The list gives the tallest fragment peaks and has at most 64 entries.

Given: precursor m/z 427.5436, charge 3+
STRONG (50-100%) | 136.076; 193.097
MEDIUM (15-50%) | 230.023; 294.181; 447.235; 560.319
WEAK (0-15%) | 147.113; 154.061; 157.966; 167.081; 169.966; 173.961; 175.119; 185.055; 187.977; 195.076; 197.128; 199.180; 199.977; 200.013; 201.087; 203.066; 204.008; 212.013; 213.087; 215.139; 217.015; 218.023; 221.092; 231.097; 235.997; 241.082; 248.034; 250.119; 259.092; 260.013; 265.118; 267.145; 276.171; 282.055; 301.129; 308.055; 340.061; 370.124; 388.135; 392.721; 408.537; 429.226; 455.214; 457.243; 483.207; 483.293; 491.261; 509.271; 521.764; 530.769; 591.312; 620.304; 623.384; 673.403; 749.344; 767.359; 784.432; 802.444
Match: GYEEEIIH(ox)FK
Estimated probability: 0.90
PTMs: oxidation on H8
Formula: C59H85N13O19
Monoisotopic mass: 1279.6085 Da
Precursor mass error: +0.4 ppm
Backbone bonds with an ion: 8 of 9
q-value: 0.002
Source protein: DNA repair protein RAD50 (RAD50, Q92878)
Protein positions: 1080-1089
Order taken from the database: none
Fragment matches: Imm-Y = 136.076 | y1 = 147.113 | a2 = 193.097 | b2 = 221.092 | internal EE-CO = 231.097 | internal EE-H2O = 241.082 | internal EE = 259.092 | internal IH(ox) = 267.145 | y2-H2O = 276.171 | y2 = 294.181 | internal H(ox)F = 301.129 | internal EEE-H2O = 370.124 | internal EEE = 388.135 | y6-H2O^2 = 392.721 | y9^3 = 408.537 | y3-H2O = 429.226 | y3 = 447.235 | y7-H2O^2 = 457.243 | internal EIIH(ox) = 509.271 | y8-H2O^2 = 521.764 | y8^2 = 530.769 | y4 = 560.319 | y5 = 673.403 | y6-H2O = 784.432 | y6 = 802.444

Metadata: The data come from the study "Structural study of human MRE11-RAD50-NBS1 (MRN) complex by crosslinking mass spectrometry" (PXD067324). Taxonomy: Homo sapiens. Sample conditions: material: purified recombinant MRN complex with ATM and DNA; strain: Expi293F (expression host); treatment: BS3 crosslinking with 80 bp dsDNA, ATP and ATM; extract: in-gel trypsin digest. The digest was prepared with trypsin. Mass spectrometer used: Orbitrap Exploris 480. Fragment m/z values are singly charged equivalents where a charge could be assigned, and as recorded otherwise.